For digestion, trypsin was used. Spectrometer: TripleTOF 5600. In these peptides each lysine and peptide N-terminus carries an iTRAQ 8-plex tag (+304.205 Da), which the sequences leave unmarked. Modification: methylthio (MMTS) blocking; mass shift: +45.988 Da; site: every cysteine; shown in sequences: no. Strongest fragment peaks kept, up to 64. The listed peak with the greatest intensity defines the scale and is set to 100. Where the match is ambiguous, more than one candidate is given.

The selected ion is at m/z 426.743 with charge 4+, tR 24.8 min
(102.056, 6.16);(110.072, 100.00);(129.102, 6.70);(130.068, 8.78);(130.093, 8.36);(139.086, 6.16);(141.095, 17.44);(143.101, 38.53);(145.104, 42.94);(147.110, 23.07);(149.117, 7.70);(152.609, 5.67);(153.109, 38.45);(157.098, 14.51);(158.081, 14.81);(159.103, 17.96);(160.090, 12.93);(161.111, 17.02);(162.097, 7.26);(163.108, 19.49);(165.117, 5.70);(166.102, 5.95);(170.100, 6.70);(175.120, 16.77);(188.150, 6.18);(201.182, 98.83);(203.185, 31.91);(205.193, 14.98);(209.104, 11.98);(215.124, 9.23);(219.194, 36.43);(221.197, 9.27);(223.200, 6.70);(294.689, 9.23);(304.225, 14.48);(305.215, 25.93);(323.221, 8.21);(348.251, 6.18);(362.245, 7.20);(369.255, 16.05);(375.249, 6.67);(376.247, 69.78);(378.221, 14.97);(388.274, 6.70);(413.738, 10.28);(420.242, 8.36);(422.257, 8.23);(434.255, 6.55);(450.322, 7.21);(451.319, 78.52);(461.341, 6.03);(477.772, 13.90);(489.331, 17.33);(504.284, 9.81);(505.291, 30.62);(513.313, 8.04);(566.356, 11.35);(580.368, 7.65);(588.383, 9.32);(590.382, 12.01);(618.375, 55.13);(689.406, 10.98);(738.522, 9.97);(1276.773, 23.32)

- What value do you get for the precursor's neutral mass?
  A neutral mass of 1702.943 Da follows from (m/z − 1.00728) × 4.

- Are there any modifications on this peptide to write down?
  No.

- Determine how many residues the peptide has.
  10 residues in total.

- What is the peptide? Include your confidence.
  1) AEIHAQPSDK: secure

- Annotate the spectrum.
  imm E (102.056); imm H (110.072); cleaved tag (305.215); a1 (348.251); b1 (376.247); b4++ (378.221); b5++ (413.738); y1 (451.319); b6++ (477.772); b2 (505.291); y2 (566.356); a3 (590.382); b3 (618.375)